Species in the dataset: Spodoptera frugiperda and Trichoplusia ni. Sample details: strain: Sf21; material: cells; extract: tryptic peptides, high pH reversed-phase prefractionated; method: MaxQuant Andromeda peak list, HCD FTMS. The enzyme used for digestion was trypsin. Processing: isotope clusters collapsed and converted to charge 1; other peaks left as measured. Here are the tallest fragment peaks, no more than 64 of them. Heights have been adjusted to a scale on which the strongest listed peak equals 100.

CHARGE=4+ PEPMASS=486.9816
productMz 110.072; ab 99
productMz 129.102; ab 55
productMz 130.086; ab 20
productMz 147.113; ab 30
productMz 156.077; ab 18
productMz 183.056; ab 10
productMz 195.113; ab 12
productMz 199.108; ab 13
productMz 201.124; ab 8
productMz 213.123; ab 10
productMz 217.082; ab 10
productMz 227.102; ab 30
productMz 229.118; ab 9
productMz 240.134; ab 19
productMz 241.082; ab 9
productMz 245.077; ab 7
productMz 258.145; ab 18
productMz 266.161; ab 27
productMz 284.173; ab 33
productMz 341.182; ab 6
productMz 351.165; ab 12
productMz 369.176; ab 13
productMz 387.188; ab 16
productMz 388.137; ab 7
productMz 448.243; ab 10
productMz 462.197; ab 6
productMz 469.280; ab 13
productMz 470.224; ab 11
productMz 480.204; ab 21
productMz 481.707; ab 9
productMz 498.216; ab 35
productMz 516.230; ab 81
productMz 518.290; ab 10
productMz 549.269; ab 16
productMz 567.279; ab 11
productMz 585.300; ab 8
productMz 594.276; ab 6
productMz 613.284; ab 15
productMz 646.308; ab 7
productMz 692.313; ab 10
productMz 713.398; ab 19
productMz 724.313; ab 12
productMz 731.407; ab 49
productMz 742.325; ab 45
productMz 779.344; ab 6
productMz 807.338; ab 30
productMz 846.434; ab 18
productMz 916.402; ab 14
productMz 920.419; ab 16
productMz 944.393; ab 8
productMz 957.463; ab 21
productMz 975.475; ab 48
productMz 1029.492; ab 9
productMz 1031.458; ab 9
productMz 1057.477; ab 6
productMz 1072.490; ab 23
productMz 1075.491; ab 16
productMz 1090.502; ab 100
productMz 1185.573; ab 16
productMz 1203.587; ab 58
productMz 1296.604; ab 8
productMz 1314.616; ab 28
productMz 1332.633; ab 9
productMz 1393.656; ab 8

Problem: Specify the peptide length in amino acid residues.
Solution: The peptide is 16 residues long.

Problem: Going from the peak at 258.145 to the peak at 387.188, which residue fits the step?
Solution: The gap equals 129.043 and corresponds to glutamate (E), which has a residue mass of 129.043.

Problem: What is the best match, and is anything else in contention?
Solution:
1. KEEEPELDEDGRPHHK - almost certain, 99%

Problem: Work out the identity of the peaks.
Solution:
mz,ion
147.11,y1 +K
284.17,y2 +H
731.41,y6
846.43,y7 +D
975.48,y8 +E
1090.50,y9 +D
1203.59,y10 +L
1332.63,y11 +E
258.15,b2 +KE
387.19,b3 +E
516.23,b4 +E
613.28,b5 +P
742.33,b6 +E
129.10,y1-H2O
130.09,y1-NH3
266.16,y2-H2O
957.46,y8-H2O
1072.49,y9-H2O
1185.57,y10-H2O
1314.62,y11-H2O
240.13,b2-H2O
369.18,b3-H2O
498.22,b4-H2O
724.31,b6-H2O
199.11,internal EP-CO
201.12,internal LD-CO
217.08,internal DE-CO
227.10,internal EP
229.12,internal LD
245.08,internal DE
388.14,internal EEE
448.24,internal GRPH
110.07,H immonium

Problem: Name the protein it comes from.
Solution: SFRICE_021658 (SFRICE_021658, A0A2H1WQI1, Spodoptera frugiperda), residues 320 to 335 (not unique: other genes encoding it, 1).

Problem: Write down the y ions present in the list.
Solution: y1, y2, y6, y7, y8, y9, y10 and y11.

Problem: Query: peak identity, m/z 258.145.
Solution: m/z 258.145 is b2: the first 2 residues (KE), charge 1+.